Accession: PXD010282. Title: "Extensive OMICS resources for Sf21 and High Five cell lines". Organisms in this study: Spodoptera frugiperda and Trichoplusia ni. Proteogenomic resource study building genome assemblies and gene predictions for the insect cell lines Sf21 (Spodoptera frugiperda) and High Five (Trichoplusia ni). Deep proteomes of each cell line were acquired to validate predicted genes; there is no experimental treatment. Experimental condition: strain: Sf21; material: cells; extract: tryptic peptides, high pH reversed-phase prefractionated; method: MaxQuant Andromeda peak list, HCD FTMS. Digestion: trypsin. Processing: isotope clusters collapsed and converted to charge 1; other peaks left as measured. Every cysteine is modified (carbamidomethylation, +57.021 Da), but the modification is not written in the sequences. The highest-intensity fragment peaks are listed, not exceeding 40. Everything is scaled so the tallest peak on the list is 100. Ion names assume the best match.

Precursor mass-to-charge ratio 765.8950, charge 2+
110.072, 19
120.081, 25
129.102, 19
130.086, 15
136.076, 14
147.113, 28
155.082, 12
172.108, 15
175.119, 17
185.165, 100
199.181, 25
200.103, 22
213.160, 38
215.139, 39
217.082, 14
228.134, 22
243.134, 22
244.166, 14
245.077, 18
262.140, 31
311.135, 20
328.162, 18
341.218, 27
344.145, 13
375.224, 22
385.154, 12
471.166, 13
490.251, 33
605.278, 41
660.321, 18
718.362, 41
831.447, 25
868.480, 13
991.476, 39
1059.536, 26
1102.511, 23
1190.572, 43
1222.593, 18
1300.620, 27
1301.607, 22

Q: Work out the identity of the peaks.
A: 147.113 -> y1, 262.140 -> y2, 375.224 -> y3, 490.251 -> y4, 605.278 -> y5, 718.362 -> y6, 831.447 -> y7, 991.476 -> y8, 1190.572 -> y10, 213.160 -> b2, 341.218 -> b3, 129.102 -> y1-H2O, 130.086 -> y1-NH3, 1102.511 -> y9-NH3, 1300.620 -> y11-H2O, 1301.607 -> y11-NH3, 185.165 -> a2, 172.108 -> QA-CO internal, 200.103 -> QA internal, 228.134 -> VQ internal, 328.162 -> QAQ internal, 344.145 -> LDD internal

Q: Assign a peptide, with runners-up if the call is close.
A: IVQAQCLLDDLDK - confident, 99%

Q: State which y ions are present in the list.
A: y1, y2, y3, y4, y5, y6, y7, y8 and y10.

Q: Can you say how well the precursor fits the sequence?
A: The theoretical value, m/z 765.8952, yields a relative error of -0.3 ppm.

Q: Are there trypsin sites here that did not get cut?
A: No site was missed.

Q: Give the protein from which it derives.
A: Nucleolar protein 58 (SFRICE_027151, A0A2H1X0C1, Spodoptera frugiperda), residues 163 to 175 (other genes whose proteins hold it: 2).